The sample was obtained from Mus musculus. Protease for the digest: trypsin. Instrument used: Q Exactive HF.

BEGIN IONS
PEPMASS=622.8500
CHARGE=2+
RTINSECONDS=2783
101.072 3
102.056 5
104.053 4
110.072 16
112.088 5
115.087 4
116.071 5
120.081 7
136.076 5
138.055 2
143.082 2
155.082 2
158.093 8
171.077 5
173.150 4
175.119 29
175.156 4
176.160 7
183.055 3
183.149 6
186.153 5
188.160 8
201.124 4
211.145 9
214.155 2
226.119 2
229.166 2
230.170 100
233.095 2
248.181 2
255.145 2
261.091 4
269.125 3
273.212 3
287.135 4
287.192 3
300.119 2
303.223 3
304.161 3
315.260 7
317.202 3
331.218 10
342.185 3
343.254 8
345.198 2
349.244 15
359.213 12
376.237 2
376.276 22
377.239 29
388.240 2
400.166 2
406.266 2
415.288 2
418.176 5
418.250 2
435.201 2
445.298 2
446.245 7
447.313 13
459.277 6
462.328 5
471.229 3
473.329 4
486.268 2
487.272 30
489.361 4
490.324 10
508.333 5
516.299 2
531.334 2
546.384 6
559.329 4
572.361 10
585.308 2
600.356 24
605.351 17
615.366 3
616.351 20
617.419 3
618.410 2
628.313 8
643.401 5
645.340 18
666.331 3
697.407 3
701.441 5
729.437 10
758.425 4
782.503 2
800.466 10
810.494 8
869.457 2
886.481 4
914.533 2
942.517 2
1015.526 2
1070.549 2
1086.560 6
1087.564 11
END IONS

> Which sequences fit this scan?
* [+229.1629]-EQIPLMER (very high)

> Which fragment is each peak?
101.072 = imm Q | 102.056 = imm E | 104.053 = imm M | 112.088 = imm R-NH3 | 158.093 = y1-NH3 | 175.119 = y1 | 230.170 = tag ion | 287.135 = y2-NH3 | 304.161 = y2 | 331.218 = a1 | 342.185 = int(PLM) | 359.213 = b1 | 418.176 = y3-NH3 | 435.201 = y3 | 459.277 = a2 | 471.229 = int(PLME) | 487.272 = b2 | 572.361 = a3 | 600.356 = b3 | 628.313 = y5-NH3 | 645.340 = y5 | 697.407 = b4 | 758.425 = y6 | 782.503 = a5 | 810.494 = b5 | 869.457 = y7-NH3 | 886.481 = y7
Probably mixed in: [+229.1629]-SEIGIAM[+15.9949]GSGTAVAK[+229.1629]/3 at m/z 622.69, with 376.276 = y1 | 446.245 = b2 | 447.313 = y2 | 546.384 = y3 | 559.329 = b3 | 616.351 = b4 | 617.419 = y4 | 729.437 = b5